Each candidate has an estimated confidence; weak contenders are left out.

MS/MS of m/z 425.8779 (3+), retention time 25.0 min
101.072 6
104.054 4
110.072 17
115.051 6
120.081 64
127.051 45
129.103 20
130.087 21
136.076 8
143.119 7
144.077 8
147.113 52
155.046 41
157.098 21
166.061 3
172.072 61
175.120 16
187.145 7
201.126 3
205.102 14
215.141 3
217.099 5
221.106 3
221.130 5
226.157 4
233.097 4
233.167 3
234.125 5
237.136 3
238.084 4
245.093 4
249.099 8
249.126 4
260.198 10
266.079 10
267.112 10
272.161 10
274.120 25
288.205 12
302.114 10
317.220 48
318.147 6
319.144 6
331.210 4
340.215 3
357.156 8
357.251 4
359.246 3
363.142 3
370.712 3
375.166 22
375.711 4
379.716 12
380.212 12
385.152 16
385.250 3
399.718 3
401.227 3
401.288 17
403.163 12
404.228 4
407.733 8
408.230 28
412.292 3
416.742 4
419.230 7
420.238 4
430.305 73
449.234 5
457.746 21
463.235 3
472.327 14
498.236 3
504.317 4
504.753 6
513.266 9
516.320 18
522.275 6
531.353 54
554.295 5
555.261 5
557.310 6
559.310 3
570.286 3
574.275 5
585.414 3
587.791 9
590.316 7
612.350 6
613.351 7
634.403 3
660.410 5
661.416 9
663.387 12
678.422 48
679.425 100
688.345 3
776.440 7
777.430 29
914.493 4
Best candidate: TMEHNFDILR 99%
PTMs: none
Formula: C55H86N16O17S
Calculated mass: 1274.6078 Da
Error: +3.2 ppm
Share of listed intensity explained: 21%
Bond coverage: 9 of 9
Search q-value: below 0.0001
Species: Nitratidesulfovibrio vulgaris
Residues whose order the peaks leave open: none
Annotated peaks:
175.12: y1
288.21: y2
401.29: y3
516.32: y4
663.39: y5
777.43: y6
914.49: y7
457.75: y7++
522.28: y8++
587.79: y9++
233.10: b2
380.21: y6-H2O++
449.23: y7-NH3++
513.27: y8-H2O++
205.10: a2
104.05: M immonium
110.07: H immonium
120.08: F immonium

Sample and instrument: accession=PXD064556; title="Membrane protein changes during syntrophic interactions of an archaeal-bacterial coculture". Species in the dataset: Nitratidesulfovibrio vulgaris str. Hildenborough and Methanococcus maripaludis S2. Sample details: material: whole cells; medium: CCMA medium, anaerobic, 37 °C; time: stationary phase. Digest: trypsin. The spectra come from Orbitrap Exploris 480, and fragmentation was by HCD.